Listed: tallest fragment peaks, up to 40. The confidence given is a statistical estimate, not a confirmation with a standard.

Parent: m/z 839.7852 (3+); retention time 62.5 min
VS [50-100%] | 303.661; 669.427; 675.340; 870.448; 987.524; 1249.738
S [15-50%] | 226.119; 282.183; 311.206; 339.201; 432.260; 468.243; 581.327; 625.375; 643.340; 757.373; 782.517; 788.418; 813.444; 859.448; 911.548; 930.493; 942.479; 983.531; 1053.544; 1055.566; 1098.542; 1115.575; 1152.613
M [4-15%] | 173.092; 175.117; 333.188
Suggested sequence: KDLLSANAEIFTVQGAALNEVASR [almost certain]
PTMs: none | Share of listed intensity explained: 47% | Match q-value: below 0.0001 | Precursor neutral mass: 2516.334 Da | Order not shown by the fragments: K1-A8, F11-V13, N19-E20, A22-S23
Ions assigned: y1 = 175.117 | b2-H2O = 226.119 | y3 = 333.188 | b3-H2O = 339.201 | y4 = 432.260 | b12-H2O++ = 643.340 | y6 = 675.340 | y7 = 788.418 | b8 = 813.444 | y8 = 859.448 | y9 = 930.493 | b9 = 942.479 | y10 = 987.524 | b10 = 1055.566 | y11-NH3 = 1098.542 | y11 = 1115.575

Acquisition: The specimen is from Burkholderia sp. H5.7(2011). Sample details: strain: SRS-46; genome: SAMN08567954; material: cells; treatment: untreated (no uranium); dose: 0 µM uranium; time: 1 day; medium: 4 M medium with 0.04% yeast extract. Protease for the digest: trypsin. Instrument = Q Exactive.